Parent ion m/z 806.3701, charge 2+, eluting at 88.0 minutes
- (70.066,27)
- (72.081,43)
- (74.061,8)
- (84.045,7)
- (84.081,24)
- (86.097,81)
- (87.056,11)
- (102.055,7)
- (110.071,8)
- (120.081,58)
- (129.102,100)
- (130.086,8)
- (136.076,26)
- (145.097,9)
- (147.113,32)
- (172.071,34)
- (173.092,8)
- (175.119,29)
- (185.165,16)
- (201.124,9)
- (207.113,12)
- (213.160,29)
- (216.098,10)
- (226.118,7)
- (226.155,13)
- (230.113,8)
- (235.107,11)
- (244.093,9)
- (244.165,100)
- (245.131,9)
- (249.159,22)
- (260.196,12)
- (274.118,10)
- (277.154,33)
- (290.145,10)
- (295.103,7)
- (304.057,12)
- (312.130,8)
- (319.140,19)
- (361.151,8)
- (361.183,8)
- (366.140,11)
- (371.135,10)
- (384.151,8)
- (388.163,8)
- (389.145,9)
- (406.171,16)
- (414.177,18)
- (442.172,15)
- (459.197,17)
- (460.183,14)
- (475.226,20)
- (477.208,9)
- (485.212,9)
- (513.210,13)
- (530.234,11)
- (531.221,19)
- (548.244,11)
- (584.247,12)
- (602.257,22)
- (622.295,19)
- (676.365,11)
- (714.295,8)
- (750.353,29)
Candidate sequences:
  GNFSAAAGWGAFNADR - confident, 99%
Intensity explained: 31%; Neutral mass: 1610.726 Da
Fragment matches: imm N (87.056); imm F (120.081); b2 (172.071); y1 (175.119); internal SAA (230.113); y2 (290.145); b3 (319.140); y3 (361.183); b4-H2O (388.163); b4-NH3 (389.145); b4 (406.171); b5-H2O (459.197); b5-NH3 (460.183); y4 (475.226); b5 (477.208); b6-H2O (530.234); b6-NH3 (531.221); b6 (548.244); b7-NH3 (602.257); y5 (622.295); y7 (750.353)

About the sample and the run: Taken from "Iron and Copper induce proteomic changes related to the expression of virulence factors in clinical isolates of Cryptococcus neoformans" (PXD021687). The biological source of the sample is Cryptococcus neoformans VNI. Sample conditions: strain: clinical isolate 2807 (VNI); material: cytoplasmic protein extract of yeast cells; medium: minimal medium. The digesting enzyme was trypsin. For these measurements the instrument was Q Exactive HF.